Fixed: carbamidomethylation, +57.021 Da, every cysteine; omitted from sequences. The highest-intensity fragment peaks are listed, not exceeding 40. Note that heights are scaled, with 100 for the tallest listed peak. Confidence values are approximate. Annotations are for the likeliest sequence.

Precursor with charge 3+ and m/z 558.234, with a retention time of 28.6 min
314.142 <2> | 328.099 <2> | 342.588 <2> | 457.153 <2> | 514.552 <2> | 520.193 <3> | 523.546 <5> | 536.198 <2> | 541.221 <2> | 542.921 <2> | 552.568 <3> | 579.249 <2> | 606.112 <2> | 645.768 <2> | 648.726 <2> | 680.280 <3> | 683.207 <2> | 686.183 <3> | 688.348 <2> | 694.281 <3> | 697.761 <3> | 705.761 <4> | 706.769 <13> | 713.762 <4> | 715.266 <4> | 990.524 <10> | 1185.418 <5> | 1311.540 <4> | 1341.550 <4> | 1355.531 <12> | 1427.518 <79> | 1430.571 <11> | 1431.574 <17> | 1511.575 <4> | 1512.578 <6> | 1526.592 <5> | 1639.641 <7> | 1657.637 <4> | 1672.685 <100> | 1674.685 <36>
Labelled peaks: no ion series assigned
Peptide matches: unassigned
Precursor neutral mass: 1671.680 Da

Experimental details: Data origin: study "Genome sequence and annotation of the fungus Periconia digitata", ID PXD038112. Organism: Periconia digitata. Sample conditions: strain: Y3 (CNCM I-4278); material: mycelium. Cleavage enzyme: trypsin. The experiment used timsTOF Pro as its mass spectrometer.